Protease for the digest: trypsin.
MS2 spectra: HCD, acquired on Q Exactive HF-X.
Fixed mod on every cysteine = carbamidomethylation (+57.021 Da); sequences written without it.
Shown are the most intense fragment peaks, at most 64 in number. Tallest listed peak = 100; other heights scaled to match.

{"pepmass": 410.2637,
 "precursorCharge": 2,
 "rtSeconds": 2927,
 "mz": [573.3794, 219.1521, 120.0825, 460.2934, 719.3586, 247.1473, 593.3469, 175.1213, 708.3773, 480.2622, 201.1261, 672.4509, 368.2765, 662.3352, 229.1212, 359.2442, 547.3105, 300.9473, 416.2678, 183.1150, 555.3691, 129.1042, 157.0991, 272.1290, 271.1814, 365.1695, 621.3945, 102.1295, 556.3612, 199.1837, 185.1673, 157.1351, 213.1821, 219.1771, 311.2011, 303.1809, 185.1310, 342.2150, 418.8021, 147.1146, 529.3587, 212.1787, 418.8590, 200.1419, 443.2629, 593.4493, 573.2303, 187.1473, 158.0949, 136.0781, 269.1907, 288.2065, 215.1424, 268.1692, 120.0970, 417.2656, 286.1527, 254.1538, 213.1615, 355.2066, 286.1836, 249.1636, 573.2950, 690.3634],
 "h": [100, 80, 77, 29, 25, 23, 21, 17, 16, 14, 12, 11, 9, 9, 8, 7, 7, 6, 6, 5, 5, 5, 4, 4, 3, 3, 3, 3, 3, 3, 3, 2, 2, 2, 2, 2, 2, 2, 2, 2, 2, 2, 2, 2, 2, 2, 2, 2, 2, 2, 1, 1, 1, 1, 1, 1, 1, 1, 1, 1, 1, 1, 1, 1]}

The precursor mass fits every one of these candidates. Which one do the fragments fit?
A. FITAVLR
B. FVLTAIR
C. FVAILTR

B
The b and y ion matches total 3 for A, 7 for B and 4 for C.

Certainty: firm
Fragment ions:
mz,ion
573.3794,y(5)
219.1521,a(2)
120.0825,imm. F
460.2934,y(4)
247.1473,b(2)
175.1213,y(1)
672.4509,y(6)
359.2442,y(3)
555.3691,y(5)-H2O
271.1814,y(2)-NH3
185.1673,VL-CO internal
157.1351,AI-CO internal
185.1310,AI internal
342.2150,y(3)-NH3
187.1473,LT-CO internal
158.0949,y(1)-NH3
288.2065,y(2)
215.1424,LT internal
213.1615,VL internal